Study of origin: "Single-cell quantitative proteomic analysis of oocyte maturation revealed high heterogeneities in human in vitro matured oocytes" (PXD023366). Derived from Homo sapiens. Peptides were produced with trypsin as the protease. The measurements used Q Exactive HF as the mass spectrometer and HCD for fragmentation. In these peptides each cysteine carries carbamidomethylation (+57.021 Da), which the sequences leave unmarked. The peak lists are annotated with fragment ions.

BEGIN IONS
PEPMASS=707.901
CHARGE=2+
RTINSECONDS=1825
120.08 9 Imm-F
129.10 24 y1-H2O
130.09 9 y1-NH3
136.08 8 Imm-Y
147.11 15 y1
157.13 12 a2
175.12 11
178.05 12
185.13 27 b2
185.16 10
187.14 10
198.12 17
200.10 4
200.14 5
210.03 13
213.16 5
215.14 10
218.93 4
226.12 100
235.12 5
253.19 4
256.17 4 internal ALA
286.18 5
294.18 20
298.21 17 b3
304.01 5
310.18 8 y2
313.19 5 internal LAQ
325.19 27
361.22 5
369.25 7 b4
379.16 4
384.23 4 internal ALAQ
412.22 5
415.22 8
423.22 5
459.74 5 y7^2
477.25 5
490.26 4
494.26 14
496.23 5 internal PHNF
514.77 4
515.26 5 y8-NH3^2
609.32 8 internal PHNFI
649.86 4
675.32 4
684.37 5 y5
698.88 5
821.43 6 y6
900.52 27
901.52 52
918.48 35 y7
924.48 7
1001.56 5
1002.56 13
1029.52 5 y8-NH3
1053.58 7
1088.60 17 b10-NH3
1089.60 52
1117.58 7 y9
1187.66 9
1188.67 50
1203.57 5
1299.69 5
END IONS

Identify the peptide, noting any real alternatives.
LALAQPHNFIYK (very strong)

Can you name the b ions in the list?
b2, b3 and b4.

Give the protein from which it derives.
F-box/WD repeat-containing protein 12 (FBXW12, Q6X9E4), residues 79 to 90.

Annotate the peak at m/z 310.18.
At m/z 310.18: y2, corresponding to the last 2 residues (YK), charge 1+.